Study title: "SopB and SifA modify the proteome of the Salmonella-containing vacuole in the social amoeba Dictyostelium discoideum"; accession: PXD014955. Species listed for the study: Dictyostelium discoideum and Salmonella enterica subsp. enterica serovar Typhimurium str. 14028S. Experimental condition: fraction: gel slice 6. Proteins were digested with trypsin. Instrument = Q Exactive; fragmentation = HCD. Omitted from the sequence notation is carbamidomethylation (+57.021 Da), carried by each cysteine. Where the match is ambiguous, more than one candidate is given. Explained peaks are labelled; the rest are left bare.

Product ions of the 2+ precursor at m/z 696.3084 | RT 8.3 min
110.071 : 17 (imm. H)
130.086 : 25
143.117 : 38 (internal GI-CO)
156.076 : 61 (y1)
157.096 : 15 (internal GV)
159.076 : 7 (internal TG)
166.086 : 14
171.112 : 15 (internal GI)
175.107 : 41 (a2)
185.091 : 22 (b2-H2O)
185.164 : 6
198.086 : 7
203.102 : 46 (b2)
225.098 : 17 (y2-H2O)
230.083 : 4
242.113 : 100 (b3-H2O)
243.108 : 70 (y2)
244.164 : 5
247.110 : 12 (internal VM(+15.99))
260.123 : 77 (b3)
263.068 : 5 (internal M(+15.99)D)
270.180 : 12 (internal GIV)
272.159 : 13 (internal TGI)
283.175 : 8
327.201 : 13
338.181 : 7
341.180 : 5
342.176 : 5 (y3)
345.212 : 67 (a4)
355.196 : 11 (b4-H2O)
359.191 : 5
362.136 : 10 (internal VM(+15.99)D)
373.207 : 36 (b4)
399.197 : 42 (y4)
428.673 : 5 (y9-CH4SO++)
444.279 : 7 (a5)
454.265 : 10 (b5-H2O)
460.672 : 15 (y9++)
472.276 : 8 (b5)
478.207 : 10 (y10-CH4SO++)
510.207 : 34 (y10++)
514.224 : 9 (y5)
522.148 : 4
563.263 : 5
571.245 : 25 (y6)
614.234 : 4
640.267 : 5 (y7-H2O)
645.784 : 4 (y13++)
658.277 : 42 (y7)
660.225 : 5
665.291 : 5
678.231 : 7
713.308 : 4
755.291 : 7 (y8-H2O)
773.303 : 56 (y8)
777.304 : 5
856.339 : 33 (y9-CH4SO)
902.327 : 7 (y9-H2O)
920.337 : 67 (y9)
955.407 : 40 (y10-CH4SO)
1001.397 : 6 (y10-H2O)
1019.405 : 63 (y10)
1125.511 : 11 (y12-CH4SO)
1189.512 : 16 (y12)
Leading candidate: TTGIVM(+15.99)DSGDGVSH
Confidence: confident
Other possibilities: none close
Calculated monoisotopic mass: 1390.6035 Da
Precursor neutral mass: 1390.602 Da
Cleavage: one end was not made by the enzyme
Order taken from the database: none